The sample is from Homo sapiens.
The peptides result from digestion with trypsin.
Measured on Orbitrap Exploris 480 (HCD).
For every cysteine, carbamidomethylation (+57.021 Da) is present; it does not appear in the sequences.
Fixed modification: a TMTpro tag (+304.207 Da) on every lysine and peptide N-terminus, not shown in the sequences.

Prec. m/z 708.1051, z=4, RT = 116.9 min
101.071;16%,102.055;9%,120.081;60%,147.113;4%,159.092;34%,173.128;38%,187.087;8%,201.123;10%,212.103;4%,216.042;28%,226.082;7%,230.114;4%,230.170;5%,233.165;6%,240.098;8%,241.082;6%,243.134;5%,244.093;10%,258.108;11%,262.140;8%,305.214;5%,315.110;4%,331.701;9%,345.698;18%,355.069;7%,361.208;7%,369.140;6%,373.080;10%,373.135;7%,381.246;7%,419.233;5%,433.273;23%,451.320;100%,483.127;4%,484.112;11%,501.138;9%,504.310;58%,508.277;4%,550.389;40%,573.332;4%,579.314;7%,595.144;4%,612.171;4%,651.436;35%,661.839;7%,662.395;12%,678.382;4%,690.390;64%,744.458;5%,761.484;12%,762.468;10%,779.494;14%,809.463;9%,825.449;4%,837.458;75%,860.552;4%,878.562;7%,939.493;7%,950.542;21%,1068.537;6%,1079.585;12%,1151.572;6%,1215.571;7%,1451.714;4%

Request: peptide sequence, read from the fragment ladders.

A neutral mass of 2828.391 Da follows from the precursor at m/z 708.1051 with charge 4+.

y ladder (C-terminus first), start = water + proton (19.018):
y1 451.320: +432.302 = K(+304.21)
y2 550.389: +99.069 = V
y3 651.436: +101.047 = T
y4 779.494: +128.058 = Q
y5 878.562: +99.068 = V
From the end of the y ladder to the whole peptide (MH+): 1950.84 = a gap, left open

b ions read from the N-terminal end; the starting point is a proton (1.007):
b1 433.273: +432.266 = Q with the terminal +304.21
b2 504.310: +71.037 = A
b3 690.390: +186.080 = W
b4 837.458: +147.068 = F
b5 950.542: +113.084 = L/I
b6 1079.585: +129.043 = E
b ion 1451.714: +372.129 = a gap, left open

From b 1451.714, y 878.562 and the neutral mass: 500.13 = a gap, left open

Sequence with mass gaps: QAWFLE<372.129><500.13>VQTVK. Leu and Ile weigh the same, so both are written L.

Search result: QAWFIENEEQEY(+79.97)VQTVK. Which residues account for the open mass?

Gap 372.129 -> NEE (372.128)
Gap 500.13 -> QEY(+79.97) (500.131)
Its calculated mass is 2828.392 Da, and the precursor gives 2828.391.

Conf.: 99%
Matched peaks:
mz,ion
101.071,imm. Q
102.055,imm. E
120.081,imm. F
159.092,imm. W
173.128,int(TV-28)
201.123,int(TV)
212.103,int(QT-18)
216.042,imm. Y(ph)
226.082,int(EN-18)
230.114,int(QT)
240.098,int(EQ-18)
243.134,int(IE)
244.093,int(EN)
258.108,int(EQ)
305.214,cleaved tag
355.069,int(EY(+79.97)-18)
373.080,int(EY(+79.97))
373.135,int(ENE)
381.246,y4-18(2+)
433.273,b1
451.320,y1
483.127,int(QEY(+79.97)-18)
501.138,int(QEY(+79.97))
504.310,b2
550.389,y2
651.436,y3
662.395,a3
690.390,b3
761.484,y4-18
762.468,y4-17
779.494,y4
809.463,a4
837.458,b4
860.552,y5-18
878.562,y5
950.542,b5
1079.585,b6
1451.714,b9